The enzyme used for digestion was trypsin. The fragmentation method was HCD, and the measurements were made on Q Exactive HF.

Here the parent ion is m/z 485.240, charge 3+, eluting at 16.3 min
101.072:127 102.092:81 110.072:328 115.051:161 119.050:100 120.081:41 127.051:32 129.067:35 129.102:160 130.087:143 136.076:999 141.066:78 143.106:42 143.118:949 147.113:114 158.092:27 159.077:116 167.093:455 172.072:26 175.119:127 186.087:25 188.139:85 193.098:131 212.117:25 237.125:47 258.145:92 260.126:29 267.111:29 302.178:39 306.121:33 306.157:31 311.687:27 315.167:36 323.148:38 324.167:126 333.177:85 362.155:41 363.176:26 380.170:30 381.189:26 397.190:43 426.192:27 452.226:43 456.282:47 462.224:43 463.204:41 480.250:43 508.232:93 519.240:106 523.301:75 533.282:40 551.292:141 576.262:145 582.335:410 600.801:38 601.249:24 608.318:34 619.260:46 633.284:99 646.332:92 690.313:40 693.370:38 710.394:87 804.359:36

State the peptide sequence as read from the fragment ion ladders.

With m/z 485.240 and charge 3+, the precursor has a neutral mass of 1452.698 Da.

From a start of water plus a proton (19.018), the y ions read from the C-terminal end:
y1 147.113: +128.095 = K
y? 333.177: +186.064 = possibly W, or A + D, or E + G (order not shown)
y? 462.224: +129.047 = E
y? 519.240: +57.016 = G
y? 576.262: +57.022 = G
y? 633.284: +57.022 = G
y? 690.313: +57.029 = G
y? 804.359: +114.046 = a gap consistent with N, or G + G
MH+ - last y ion: 649.35 = a gap that this step does not resolve

Reading the b ions from the N-terminus, with a proton (1.007) as the start:
b? 324.167: +323.160 = a gap that this step does not resolve
b? 480.250: +156.083 = possibly R, or G + V (order not shown)
b? 551.292: +71.042 = A

Given the precursor mass, the b ion at 551.292 and the y ion at 804.359 break bonds that are 99.06 apart: V

From these steps alone: <gap 323.160><gap 156.083>AV<gap 114.046>GGGGE<gap 186.064>K.

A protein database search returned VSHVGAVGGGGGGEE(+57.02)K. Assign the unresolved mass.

323.160 = VSH (calculated 323.159)
156.083 = VG (calculated 156.090)
114.046 = GG (calculated 114.043)
186.064 = E(+57.02) (calculated 186.064)
Peptide mass: 1452.696 Da (calculated).

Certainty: 0.85
Other possibilities: VSHVGAVGGGGGGE(+57.02)EK 0.05
Fragment assignments for the leading candidate: 167.093 (y2²⁺); 110.072 (imm H); 129.102 (y1-H2O); 576.262 (y5); 130.087 (y1-NH3); 551.292 (b6); 324.167 (b3); 147.113 (y1); 519.240 (y4); 633.284 (y6); 333.177 (y2); 523.301 (a6); 462.224 (y3); 480.250 (b5); 690.313 (y7); 533.282 (b6-H2O); 315.167 (y2-H2O); 804.359 (y9); 306.157 (b3-H2O); 260.126 (y4²⁺); 381.189 (int(SHVG)); 172.072 (int(GGG)); 212.117 (b4²⁺)